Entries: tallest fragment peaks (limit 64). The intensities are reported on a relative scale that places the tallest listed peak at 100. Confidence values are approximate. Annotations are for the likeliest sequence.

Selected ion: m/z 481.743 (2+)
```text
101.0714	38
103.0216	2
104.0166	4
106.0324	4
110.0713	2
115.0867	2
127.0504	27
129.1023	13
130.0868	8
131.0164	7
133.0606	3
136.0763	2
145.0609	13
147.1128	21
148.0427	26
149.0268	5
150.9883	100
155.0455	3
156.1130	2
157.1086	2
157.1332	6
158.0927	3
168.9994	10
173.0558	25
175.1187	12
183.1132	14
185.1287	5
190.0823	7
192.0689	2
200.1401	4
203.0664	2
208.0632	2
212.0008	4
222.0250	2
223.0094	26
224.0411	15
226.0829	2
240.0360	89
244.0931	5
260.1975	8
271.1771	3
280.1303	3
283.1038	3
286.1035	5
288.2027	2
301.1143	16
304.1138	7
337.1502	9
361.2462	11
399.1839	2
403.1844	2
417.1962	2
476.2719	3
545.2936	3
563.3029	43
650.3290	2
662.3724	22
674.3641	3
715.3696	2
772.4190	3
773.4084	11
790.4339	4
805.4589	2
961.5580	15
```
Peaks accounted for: 147.11 y(1) +K, 260.20 y(2) +L, 361.25 y(3) +T, 476.27 y(4) +D, 563.30 y(5) +S, 662.37 y(6) +V, 790.43 y(7) +Q, 173.06 b(2) +GD, 301.11 b(3) +Q, 129.10 y(1)-18, 130.09 y(1)-17, 545.29 y(5)-18, 772.42 y(7)-18, 773.41 y(7)-17, 155.05 b(2)-18, 283.10 b(3)-18, 145.06 a(2), 286.10 internal SDT-18, 304.11 internal SDT, 403.18 internal VSDT, 417.20 internal SDTL, 101.07 Imm-Q
Assignment: GDQVSDTLK
Est. probability: 0.99
Not ruled out: none
PTMs: none
Calculated mass: 961.4716 Da
Protein: NAD kinase 1 (ppnKA, O31612)
Location: 9-17
Residues whose order the peaks leave open: G1-D2

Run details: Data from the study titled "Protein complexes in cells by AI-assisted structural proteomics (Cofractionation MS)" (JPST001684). Material from Bacillus subtilis subsp. subtilis str. 168 was analysed. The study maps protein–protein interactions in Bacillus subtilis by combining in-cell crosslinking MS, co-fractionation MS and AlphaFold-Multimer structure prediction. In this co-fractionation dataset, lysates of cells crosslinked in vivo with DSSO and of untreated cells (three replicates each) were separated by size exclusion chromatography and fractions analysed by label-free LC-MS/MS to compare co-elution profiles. Experimental condition: strain: 168. The protease here was trypsin. Instrument of acquisition: Q Exactive.